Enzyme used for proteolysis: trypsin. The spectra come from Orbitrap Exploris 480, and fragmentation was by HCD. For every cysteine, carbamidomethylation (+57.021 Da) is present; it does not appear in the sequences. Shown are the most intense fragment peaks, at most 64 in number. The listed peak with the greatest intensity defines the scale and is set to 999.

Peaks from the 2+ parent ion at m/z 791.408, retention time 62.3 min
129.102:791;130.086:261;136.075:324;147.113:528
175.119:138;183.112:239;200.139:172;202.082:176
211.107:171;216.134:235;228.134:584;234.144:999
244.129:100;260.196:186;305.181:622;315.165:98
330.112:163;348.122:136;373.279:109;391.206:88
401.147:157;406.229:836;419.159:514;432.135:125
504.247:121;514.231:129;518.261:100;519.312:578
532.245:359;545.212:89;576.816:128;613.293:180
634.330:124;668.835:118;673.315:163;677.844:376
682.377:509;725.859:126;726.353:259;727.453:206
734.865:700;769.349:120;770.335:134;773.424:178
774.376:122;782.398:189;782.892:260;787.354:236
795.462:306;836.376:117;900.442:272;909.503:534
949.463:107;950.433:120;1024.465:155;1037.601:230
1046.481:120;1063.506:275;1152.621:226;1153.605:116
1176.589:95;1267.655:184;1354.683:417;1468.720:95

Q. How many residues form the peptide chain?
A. Residue count: 14.

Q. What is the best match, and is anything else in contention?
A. INSDDKNLYLTASK, very high, 99%

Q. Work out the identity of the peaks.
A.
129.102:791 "y1-H2O";130.086:261 "y1-NH3";136.075:324 "Y immonium";147.113:528 "y1"
175.119:138 "?";183.112:239 "?";200.139:172 "a2";202.082:176 "internal NS"
211.107:171 "b2-NH3";216.134:235 "y2-H2O";228.134:584 "b2";234.144:999 "y2"
244.129:100 "internal DK";260.196:186 "?";305.181:622 "y3";315.165:98 "b3"
330.112:163 "?";348.122:136 "?";373.279:109 "?";391.206:88 "?"
401.147:157 "?";406.229:836 "y4";419.159:514 "?";432.135:125 "internal NSDD"
504.247:121 "?";514.231:129 "?";518.261:100 "?";519.312:578 "y5"
532.245:359 "?";545.212:89 "?";576.816:128 "y10++";613.293:180 "?"
634.330:124 "y11++";668.835:118 "y12-H2O++";673.315:163 "b6";677.844:376 "y12++"
682.377:509 "y6";725.859:126 "y13-H2O++";726.353:259 "y13-NH3++";727.453:206 "?"
734.865:700 "y13++";769.349:120 "b7-H2O";770.335:134 "b7-NH3";773.424:178 "?"
774.376:122 "?";782.398:189 "parent-H2O++";782.892:260 "parent-NH3++";787.354:236 "b7"
795.462:306 "y7";836.376:117 "?";900.442:272 "b8";909.503:534 "y8"
949.463:107 "?";950.433:120 "?";1024.465:155 "?";1037.601:230 "y9"
1046.481:120 "b9-NH3";1063.506:275 "b9";1152.621:226 "y10";1153.605:116 "?"
1176.589:95 "b10";1267.655:184 "y11";1354.683:417 "y12";1468.720:95 "y13"